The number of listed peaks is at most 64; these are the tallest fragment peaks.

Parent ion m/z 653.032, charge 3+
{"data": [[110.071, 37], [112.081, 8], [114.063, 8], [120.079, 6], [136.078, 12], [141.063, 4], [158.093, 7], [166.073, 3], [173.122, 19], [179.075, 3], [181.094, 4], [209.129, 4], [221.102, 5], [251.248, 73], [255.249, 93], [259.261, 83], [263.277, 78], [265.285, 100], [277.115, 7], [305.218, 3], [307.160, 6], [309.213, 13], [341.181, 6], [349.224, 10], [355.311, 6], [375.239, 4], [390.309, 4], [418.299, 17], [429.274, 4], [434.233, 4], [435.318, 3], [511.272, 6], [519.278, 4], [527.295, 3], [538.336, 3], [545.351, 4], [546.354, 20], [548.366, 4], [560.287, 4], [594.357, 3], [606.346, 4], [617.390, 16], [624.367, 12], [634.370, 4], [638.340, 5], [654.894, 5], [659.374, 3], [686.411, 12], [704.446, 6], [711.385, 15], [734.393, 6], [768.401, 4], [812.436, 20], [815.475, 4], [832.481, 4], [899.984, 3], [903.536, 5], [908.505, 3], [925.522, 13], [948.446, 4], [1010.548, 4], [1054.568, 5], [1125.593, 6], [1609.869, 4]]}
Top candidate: [TMTpro]-LQASQAEITSLQHAR, probability 0.99
Modified residues: a TMTpro tag on the N-terminus
Intensity explained: 24%
Backbone bonds with an ion: 10 of 14
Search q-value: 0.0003
Neutral mass: 1956.074 Da
Peak annotations:
110.071	immonium H
812.436	y7
546.354	b2
418.299	b1
617.390	b3
711.385	y6
925.522	y8
686.411	b4-H2O
624.367	y5
158.093	y1-NH3
511.272	y4
1125.593	y10
903.536	b6
1054.568	y9
832.481	b5
519.278	y9-NH3²⁺
390.309	a1
908.505	y8-NH3

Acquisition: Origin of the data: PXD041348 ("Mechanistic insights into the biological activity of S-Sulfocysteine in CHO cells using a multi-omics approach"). Sample from Cricetulus griseus. Peptides were produced with trypsin as the protease. Acquisition instrument: timsTOF Pro.